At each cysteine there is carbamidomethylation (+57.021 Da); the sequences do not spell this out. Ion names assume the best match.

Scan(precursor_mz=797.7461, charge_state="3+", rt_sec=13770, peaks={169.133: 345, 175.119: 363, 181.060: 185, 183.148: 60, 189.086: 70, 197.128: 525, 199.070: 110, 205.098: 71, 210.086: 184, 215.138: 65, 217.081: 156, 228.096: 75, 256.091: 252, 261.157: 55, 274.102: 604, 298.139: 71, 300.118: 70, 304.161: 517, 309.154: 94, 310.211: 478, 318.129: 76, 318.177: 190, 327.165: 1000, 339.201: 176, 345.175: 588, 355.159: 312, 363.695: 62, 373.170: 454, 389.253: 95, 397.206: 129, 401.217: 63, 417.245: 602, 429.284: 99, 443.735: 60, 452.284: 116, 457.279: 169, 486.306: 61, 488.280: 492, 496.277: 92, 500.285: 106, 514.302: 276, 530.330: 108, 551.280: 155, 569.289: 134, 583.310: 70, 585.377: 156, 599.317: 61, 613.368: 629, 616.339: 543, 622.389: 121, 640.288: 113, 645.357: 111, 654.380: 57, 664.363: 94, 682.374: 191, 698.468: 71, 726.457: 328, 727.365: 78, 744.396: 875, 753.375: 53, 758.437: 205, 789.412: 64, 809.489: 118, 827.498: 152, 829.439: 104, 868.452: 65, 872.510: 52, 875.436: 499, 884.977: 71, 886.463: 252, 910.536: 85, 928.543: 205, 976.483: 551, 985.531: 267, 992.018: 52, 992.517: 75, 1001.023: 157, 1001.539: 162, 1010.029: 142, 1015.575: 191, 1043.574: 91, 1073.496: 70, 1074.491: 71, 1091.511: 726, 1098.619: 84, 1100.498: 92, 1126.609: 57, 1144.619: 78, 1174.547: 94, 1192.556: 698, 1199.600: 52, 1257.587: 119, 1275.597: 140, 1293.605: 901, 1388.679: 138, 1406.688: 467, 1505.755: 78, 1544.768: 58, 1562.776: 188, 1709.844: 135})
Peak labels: 169.133 internal VP-CO, 175.119 y1, 189.086 a2, 197.128 internal VP, 199.070 b2-H2O, 205.098 internal FG, 215.138 internal LT, 217.081 b2, 256.091 b3-H2O, 261.157 internal IF, 274.102 b3, 300.118 internal TTD-H2O, 304.161 y2, 310.211 internal PVI, 318.129 internal TTD, 318.177 internal IFG, 345.175 a4, 355.159 b4-H2O, 363.695 y6-H2O++, 373.170 b4, 417.245 y3, 457.279 internal PVIF, 488.280 y4, 514.302 internal PVIFG, 551.280 b6-H2O, 569.289 b6, 599.317 y5-NH3, 613.368 internal PVIFGV, 616.339 y5, 654.380 a7, 664.363 b7-H2O, 682.374 b7, 727.365 y6-NH3, 744.396 y6, 753.375 y13++, 829.439 b8, 868.452 b9-H2O, 875.436 y7, 886.463 b9, 976.483 y8, 985.531 b10, 1001.023 y18-H2O++, 1010.029 y18++, 1073.496 y9-H2O, 1074.491 y9-NH3, 1091.511 y9, 1098.619 b11, 1174.547 y10-H2O, 1192.556 y10, 1275.597 y11-H2O, 1293.605 y11, 1388.679 y12-H2O, 1406.688 y12, 1505.755 y13, 1544.768 y14-H2O, 1562.776 y14, 1709.844 y15
Assignment: ESGVPVIFGVLTTDTMQQALER
How sure: very high, 99%
Elemental formula: C104H171N27O35S
Theoretical neutral mass: 2390.2152 Da
Mass error: +0.5 ppm
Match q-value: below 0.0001
Observed mass: 2390.216 Da
Stretches of unproven order: E1-S2, P5-V6

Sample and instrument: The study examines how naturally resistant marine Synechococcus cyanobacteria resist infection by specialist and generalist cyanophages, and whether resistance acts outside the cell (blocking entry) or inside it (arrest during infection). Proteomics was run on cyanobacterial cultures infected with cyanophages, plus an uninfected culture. The sample: organism: Synechococcus; treatment: cyanophage infection. Digestion enzyme: trypsin. Precursors were fragmented using HCD; instrument: Q Exactive.